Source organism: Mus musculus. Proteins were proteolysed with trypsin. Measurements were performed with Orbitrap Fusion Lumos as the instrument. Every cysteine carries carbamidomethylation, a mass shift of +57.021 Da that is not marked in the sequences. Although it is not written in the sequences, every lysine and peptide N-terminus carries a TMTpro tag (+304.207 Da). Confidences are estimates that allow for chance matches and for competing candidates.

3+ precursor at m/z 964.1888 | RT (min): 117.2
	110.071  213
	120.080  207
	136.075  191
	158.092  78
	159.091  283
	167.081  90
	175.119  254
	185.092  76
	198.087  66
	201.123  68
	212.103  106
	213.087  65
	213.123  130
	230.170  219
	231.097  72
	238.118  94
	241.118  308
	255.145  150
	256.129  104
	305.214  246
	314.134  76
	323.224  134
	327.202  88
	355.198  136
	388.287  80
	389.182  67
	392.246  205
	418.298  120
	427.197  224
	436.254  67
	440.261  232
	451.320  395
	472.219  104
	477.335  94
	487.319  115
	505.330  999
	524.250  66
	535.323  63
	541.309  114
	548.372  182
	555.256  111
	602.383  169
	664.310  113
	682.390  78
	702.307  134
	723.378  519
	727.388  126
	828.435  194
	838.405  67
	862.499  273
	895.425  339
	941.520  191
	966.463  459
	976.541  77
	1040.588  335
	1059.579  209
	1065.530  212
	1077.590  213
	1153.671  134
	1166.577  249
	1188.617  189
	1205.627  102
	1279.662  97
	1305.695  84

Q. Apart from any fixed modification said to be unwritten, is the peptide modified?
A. None to report.

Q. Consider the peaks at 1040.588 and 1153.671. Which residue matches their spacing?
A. Delta = 113.083; match: leucine or isoleucine (L/I) (residue mass 113.084).

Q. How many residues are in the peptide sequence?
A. Residue count: 23.

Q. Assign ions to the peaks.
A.
- y1, 175.12
- y4, 440.26
- y5, 541.31
- y6, 727.39
- y7, 828.44
- y8, 941.52
- y9, 1040.59
- y10, 1153.67
- b1, 392.25
- b2, 505.33
- b3, 602.38
- b5, 862.50
- b6, 976.54
- b7, 1077.59
- b9, 1305.70
- y1-NH3, 158.09
- y2-NH3, 255.15
- b2-H2O, 487.32
- b7-H2O, 1059.58
- b8-H2O, 1188.62
- a2, 477.34
- VT internal, 201.12
- TE-H2O internal, 213.09
- TE internal, 231.10
- TWT internal, 389.18
- PPYN internal, 472.22
- PPYNTE internal, 702.31
- immonium Y, 136.08
- immonium W, 159.09
- cleaved tag, 305.21

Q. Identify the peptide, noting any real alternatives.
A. SIPPYNTEVTETTIVITWTPAPR - very strong

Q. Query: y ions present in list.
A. y1, y4, y5, y6, y7, y8, y9 and y10.

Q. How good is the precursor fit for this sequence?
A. Theory gives m/z 964.1889; the error is then -0.1 ppm.